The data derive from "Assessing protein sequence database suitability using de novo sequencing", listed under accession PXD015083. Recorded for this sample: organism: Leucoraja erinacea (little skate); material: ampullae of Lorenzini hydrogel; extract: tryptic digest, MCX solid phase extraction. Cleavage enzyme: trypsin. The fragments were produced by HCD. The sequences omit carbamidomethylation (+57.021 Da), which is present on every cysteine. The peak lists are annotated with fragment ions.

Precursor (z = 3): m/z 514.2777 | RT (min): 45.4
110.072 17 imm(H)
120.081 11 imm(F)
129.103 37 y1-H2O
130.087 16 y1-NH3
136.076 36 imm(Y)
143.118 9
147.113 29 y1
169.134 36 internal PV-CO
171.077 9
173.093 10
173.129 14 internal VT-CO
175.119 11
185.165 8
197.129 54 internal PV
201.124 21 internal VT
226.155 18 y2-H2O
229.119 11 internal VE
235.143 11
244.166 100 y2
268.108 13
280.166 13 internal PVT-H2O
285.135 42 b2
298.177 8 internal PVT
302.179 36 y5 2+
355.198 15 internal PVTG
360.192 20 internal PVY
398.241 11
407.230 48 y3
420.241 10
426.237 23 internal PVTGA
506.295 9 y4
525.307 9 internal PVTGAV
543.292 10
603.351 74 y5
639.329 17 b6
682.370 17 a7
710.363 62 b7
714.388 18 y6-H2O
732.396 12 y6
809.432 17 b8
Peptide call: FHPVTGAVEPVYPK
Certainty: firm
Modified residues: none | Formula: C74H109N17O19 | Calculated monoisotopic mass: 1539.8086 Da | Precursor mass error: +1.8 ppm | Intensity explained: 89% | Cleavages seen: 9 of 13 | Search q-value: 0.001